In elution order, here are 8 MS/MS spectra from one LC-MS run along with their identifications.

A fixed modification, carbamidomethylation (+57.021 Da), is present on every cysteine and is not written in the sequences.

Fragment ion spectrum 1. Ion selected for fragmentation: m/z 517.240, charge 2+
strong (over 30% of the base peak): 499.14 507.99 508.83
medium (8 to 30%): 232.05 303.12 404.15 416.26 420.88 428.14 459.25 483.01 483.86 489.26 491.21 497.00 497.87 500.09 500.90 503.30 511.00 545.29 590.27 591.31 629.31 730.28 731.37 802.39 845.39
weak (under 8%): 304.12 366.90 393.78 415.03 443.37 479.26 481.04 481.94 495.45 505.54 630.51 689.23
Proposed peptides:
1. GMDGQELAGR, probability 99%
Assignments: 507.99 is p-H2O 2+, 845.39 is y8, 545.29 is y5, 232.05 is y2, 303.12 is y3, 802.39 is b8, 416.26 is y4, 731.37 is b7, 489.26 is b5, 730.28 is y7

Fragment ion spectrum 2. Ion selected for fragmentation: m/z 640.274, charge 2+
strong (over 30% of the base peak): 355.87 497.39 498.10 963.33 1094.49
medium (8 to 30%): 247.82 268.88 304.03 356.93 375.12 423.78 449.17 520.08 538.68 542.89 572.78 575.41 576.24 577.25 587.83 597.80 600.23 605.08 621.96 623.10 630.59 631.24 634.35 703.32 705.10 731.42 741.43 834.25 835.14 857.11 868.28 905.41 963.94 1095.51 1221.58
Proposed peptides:
1. NAMEMQAEAER, probability 99%
Assignments: 963.33 is y8, 1094.49 is y9, 631.24 is p-H2O 2+, 834.25 is y7, 703.32 is y6, 1095.51 is y9 M+1, 905.41 is b8, 575.41 is y5, 375.12 is y3, 577.25 is b5, 705.10 is b6, 835.14 is y7 M+1, 304.03 is y2

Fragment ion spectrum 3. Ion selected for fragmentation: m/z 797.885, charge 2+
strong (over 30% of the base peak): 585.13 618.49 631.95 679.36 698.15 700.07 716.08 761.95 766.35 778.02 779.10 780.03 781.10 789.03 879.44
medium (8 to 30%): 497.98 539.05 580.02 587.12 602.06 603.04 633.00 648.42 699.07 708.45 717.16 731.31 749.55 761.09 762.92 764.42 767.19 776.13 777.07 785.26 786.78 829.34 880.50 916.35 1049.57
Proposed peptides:
1. EASEEGLISSSQMVK, probability 90%
Assignments: 766.35 is y7, 679.36 is y6, 789.03 is p-H2O 2+, 879.44 is y8, 585.13 is b6-H2O, 603.04 is b6, 829.34 is b8, 767.19 is y7 M+1, 880.50 is y8 M+1, 916.35 is b9, 1049.57 is y10

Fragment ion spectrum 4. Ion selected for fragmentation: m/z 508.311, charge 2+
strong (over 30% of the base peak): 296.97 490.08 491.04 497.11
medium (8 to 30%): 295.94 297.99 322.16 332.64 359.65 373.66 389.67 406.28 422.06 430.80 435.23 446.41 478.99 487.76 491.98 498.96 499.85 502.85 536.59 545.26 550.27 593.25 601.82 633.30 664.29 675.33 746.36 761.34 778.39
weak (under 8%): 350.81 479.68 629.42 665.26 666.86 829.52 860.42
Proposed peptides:
1. VSTVLEVLR, probability 90%
Assignments: 829.52 is y7

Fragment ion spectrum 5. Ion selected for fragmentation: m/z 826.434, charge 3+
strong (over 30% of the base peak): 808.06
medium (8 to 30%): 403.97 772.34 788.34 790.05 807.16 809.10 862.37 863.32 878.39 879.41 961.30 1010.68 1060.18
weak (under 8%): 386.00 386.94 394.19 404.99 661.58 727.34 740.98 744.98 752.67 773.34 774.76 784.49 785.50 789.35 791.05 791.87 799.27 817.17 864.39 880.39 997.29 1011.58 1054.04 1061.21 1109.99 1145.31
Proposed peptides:
1. STAVVVPVEEDSFPVLPPTQTHK, probability 90%
Assignments: 808.06 is y7, 809.10 is y7 M+1, 961.30 is y17 2+, 1060.18 is y19 2+, 1010.68 is y18 2+, 1145.31 is y21 2+

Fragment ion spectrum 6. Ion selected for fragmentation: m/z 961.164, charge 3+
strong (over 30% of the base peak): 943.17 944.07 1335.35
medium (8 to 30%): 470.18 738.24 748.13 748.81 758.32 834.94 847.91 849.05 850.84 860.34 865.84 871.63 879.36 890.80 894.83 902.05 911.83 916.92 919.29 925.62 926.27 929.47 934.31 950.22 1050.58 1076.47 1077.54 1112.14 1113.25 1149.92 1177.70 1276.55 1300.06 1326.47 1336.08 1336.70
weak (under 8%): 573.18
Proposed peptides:
1. IVADEMNNYLLFEHTLQIAPVPPEK, probability 90%
Assignments: 1335.35 is y23 2+, 1177.70 is y20 2+, 1300.06 is y22 2+, 860.34 is y15 2+, 1050.58 is b9, 890.80 is y23 3+, 470.18 is y4, 1112.14 is y19 2+, 1276.55 is b11, 916.92 is y16 2+, 573.18 is b10-H2O 2+

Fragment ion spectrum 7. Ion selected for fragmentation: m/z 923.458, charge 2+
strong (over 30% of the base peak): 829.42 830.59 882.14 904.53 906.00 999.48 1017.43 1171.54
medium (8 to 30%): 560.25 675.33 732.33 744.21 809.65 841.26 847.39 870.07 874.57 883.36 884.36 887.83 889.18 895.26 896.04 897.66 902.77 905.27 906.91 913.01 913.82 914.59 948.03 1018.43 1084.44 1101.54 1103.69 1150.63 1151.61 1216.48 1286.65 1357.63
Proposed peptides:
1. DLFLADGDGLPEELVDK, probability 99%
Assignments: 829.42 is y7, 1017.43 is b10, 999.48 is y9, 904.53 is b9, 1171.54 is y11, 830.59 is y7 M+1, 914.59 is p-H2O 2+, 1357.63 is y13, 847.39 is b8, 1018.43 is b10 M+1, 1286.65 is y12, 809.65 is y15 2+, 675.33 is b6, 560.25 is b5, 732.33 is y6 or b7

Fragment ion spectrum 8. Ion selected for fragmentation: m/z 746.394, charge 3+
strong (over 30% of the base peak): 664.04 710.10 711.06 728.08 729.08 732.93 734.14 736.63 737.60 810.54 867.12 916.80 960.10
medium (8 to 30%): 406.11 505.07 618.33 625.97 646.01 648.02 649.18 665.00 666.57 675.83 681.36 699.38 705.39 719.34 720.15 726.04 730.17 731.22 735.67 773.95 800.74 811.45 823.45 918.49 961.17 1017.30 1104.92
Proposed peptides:
1. LYDLLIQNTTDLTDLVSSGR, probability 90%
Assignments: 916.80 is b16 2+, 960.10 is b17 2+, 810.54 is y15 2+ or b14 2+, 867.12 is y16 2+ or b15 2+, 505.07 is y5 or b4, 406.11 is y4, 731.22 is b6, 618.33 is y6 or b5, 646.01 is b11 2+

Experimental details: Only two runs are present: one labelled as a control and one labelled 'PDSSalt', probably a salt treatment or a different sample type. The proteins were cleaved with trypsin. Ions fragmented via CID. Expect fragment mass errors of up to 0.5 m/z.